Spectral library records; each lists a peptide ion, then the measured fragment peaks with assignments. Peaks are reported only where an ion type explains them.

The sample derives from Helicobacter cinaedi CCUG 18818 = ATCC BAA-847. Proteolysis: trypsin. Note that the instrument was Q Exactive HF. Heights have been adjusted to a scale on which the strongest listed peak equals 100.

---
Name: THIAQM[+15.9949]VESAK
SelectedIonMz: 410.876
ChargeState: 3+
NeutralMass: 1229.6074
peak_mz: [110.071, 129.102, 130.086, 147.113, 218.150, 239.113, 305.181, 352.200, 416.212, 423.234, 434.223, 533.293, 551.293]
rel: [27, 81, 51, 70, 43, 100, 98, 77, 53, 62, 89, 86, 85]
ion: ["immonium H", "y(1)-H2O", "y(1)-NH3", "y(1)", "y(2)", "b(2)", "y(3)", "b(3)", "y(4)-H2O", "b(4)", "y(4)", "y(5)", "b(5)"]
Confidence in the match: 0.99

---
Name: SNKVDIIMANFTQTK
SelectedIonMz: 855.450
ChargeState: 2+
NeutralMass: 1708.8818
peak_mz: [120.082, 129.102, 130.087, 147.113, 202.082, 230.115, 243.146, 248.160, 312.166, 313.150, 317.130, 328.185, 330.178, 342.205, 343.200, 358.209, 359.192, 376.220, 401.253, 411.235, 412.219, 429.246, 456.284, 477.267, 527.246, 544.273, 624.334, 640.326, 657.358, 738.377, 754.915, 770.447, 791.410, 809.414, 940.455, 1053.542, 1166.625, 1264.633, 1281.651, 1380.721]
rel: [4, 100, 4, 7, 12, 6, 6, 13, 13, 24, 4, 5, 21, 6, 7, 9, 12, 11, 5, 20, 11, 47, 5, 26, 6, 29, 15, 6, 17, 19, 5, 9, 4, 29, 44, 45, 16, 6, 42, 19]
ion: ["immonium F", "y(1)-H2O", "y(1)-NH3", "y(1)", "b(2)", "internal TQ", "internal NK", "y(2)", "b(3)-H2O", "b(3)-NH3", "internal MAN", "internal VDI", "b(3)", "internal DII", "internal KVD", "y(3)-H2O", "y(3)-NH3", "y(3)", "a(4)", "b(4)-H2O", "b(4)-NH3", "b(4)", "internal KVDI", "y(4)", "b(5)-NH3", "b(5)", "y(5)", "b(6)-NH3", "b(6)", "y(6)", "y(13)++", "b(7)", "y(7)-H2O", "y(7)", "y(8)", "y(9)", "y(10)", "y(11)-NH3", "y(11)", "y(12)"]
Confidence in the match: 0.99

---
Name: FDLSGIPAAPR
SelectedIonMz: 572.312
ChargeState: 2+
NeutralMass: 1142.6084
peak_mz: [120.081, 169.097, 173.128, 175.119, 201.123, 229.117, 235.107, 240.134, 255.145, 258.144, 263.103, 272.172, 298.137, 316.150, 371.228, 373.171, 376.187, 414.247, 463.217, 492.245, 494.271, 502.230, 511.299, 520.240, 624.384, 681.404, 750.431, 768.436, 881.521, 996.547]
rel: [26, 2, 1, 3, 6, 2, 12, 10, 12, 4, 23, 6, 2, 1, 1, 3, 3, 3, 1, 3, 6, 2, 100, 4, 5, 28, 2, 43, 16, 8]
ion: ["immonium F", "internal PA", "internal LS-CO", "y(1)", "internal LS", "internal DL", "a(2)", "internal PAA", "y(2)-NH3", "internal LSG", "b(2)", "y(2)", "internal DLS-H2O", "internal DLS", "internal LSGI", "internal DLSG", "b(3)", "y(4)", "b(4)", "a(5)", "y(5)-NH3", "b(5)-H2O", "y(5)", "b(5)", "y(6)", "y(7)", "y(8)-H2O", "y(8)", "y(9)", "y(10)"]
Confidence in the match: 0.99

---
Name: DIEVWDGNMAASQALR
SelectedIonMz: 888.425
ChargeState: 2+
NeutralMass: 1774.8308
peak_mz: [101.071, 159.092, 175.119, 201.123, 215.138, 216.098, 229.118, 243.134, 302.114, 358.161, 359.238, 418.137, 457.228, 487.301, 574.330, 643.312, 645.367, 651.799, 660.312, 716.409, 961.478, 1018.507, 1115.522, 1116.517, 1133.537, 1301.618, 1302.601, 1319.616, 1418.672]
rel: [4, 15, 13, 95, 4, 6, 78, 5, 5, 100, 6, 3, 20, 4, 19, 9, 21, 10, 7, 25, 10, 38, 5, 14, 93, 10, 10, 73, 8]
ion: ["immonium Q", "immonium W", "y(1)", "a(2)", "internal IE-CO", "internal SQ", "b(2)", "internal IE", "internal WD", "b(3)", "y(3)", "internal DGNM", "b(4)", "y(4)", "y(5)", "b(5)", "y(6)", "y(12)-NH3++", "y(12)++", "y(7)", "y(9)", "y(10)", "y(11)-H2O", "y(11)-NH3", "y(11)", "y(12)-H2O", "y(12)-NH3", "y(12)", "y(13)"]
Confidence in the match: 0.99

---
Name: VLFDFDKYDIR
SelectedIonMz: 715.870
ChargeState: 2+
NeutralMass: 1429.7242
peak_mz: [120.081, 175.119, 185.165, 213.160, 233.165, 235.108, 244.129, 261.160, 263.103, 271.177, 288.203, 376.186, 403.230, 475.254, 478.746, 525.196, 536.257, 554.258, 566.293, 609.792, 666.339, 694.387, 809.415, 956.483, 1054.483, 1071.512, 1218.578, 1331.667]
rel: [45, 16, 43, 25, 47, 6, 3, 53, 11, 4, 100, 7, 5, 4, 8, 4, 7, 4, 9, 11, 7, 25, 17, 22, 3, 28, 37, 3]
ion: ["immonium F", "y(1)", "a(2)", "b(2)", "internal LF-CO", "internal FD-CO", "internal DK", "internal LF", "internal FD", "y(2)-NH3", "y(2)", "internal LFD", "y(3)", "b(4)", "y(7)++", "internal FDFD", "y(8)++", "internal FDKY", "y(4)", "y(9)++", "y(10)++", "y(5)", "y(6)", "y(7)", "y(8)-NH3", "y(8)", "y(9)", "y(10)"]
Confidence in the match: 0.99